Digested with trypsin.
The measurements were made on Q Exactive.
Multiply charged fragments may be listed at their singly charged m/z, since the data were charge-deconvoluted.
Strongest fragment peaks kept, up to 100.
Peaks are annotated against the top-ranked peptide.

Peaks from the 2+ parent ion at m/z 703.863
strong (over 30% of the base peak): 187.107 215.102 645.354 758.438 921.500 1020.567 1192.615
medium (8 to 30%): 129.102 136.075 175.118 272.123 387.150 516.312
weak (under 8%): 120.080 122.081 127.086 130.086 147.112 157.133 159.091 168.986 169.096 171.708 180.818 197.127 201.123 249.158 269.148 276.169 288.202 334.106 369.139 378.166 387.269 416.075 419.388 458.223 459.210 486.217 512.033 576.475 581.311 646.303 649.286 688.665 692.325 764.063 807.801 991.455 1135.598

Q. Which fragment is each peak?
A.
175.118	y1
387.269	y3
516.312	y4
645.354	y5
758.438	y6
921.500	y7
1020.567	y8
1135.598	y9
1192.615	y10
215.102	b2
272.123	b3
387.150	b4
486.217	b5
649.286	b6
369.139	b4-H2O
187.107	a2
458.223	a5
378.166	internal DVY
136.075	Y immonium

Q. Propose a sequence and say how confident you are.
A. DVGDVYIEELVR [99%]

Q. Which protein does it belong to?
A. Probable disease resistance protein RDL5 (RDL5, P0DI16), residues 467 to 478 (not unique: other genes encoding it, 10).

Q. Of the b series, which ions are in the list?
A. b2, b3, b4, b5 and b6.

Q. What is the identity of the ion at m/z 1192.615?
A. m/z 1192.615, ion y10, the last 10 residues (GDVYIEELVR), charge 1+.

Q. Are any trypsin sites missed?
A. Zero missed sites.